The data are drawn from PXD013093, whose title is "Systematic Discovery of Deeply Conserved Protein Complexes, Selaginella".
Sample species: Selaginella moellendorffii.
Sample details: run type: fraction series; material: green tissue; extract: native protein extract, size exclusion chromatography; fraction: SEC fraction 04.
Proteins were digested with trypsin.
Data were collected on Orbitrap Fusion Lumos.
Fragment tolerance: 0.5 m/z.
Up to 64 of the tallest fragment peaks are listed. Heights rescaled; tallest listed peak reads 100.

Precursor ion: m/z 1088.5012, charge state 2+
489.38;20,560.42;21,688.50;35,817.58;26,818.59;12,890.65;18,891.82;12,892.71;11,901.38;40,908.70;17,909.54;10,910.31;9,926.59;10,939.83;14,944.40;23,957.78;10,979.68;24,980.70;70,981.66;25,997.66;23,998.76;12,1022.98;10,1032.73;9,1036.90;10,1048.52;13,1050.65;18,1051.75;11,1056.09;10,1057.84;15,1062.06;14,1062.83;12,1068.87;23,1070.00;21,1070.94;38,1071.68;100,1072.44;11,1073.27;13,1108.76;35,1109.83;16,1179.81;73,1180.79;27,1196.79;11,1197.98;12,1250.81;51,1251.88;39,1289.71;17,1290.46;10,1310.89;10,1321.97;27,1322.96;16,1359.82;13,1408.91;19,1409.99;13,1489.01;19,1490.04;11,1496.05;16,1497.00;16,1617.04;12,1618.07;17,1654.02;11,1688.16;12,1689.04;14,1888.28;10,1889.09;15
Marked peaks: 489.38 y5, 560.42 y6 +A, 688.50 y8 +GA, 817.58 y9 +E, 980.70 y10 +Y, 1108.76 y11 +Q, 1179.81 y12 +A, 1250.81 y13 +A, 1321.97 y14 +A, 1408.91 y15 +S, 1496.05 y16 +S, 1654.02 y18 +GT, 901.38 y19²⁺ +F, 957.78 y20²⁺ +I, 926.59 b9, 997.66 b10 +A, 1068.87 b11 +A, 1196.79 b12 +Q, 1359.82 b13 +Y, 1489.01 b14 +E, 1617.04 b16 +GA, 908.70 b9-H2O, 979.68 b10-H2O, 1050.65 b11-H2O, 818.59 y9 13C, 909.54 b9-H2O 13C, 981.66 y10 13C, 998.76 b10 13C, 1051.75 b11-H2O 13C, 1109.83 y11 13C, 1180.79 y12 13C, 1251.88 y13 13C, 1322.96 y14 13C, 1409.99 y15 13C, 1490.04 b14 13C, 1497.00 y16 13C
Sequences that fit:
1. DFIFGTSSAAAQYEGAAAEGGR (prob. 0.99)
Explained intensity: 64%
Cleavages seen: 14 of 21
Order not shown by the fragments: D1-F2, G5-T6, G15-A16, A18-R22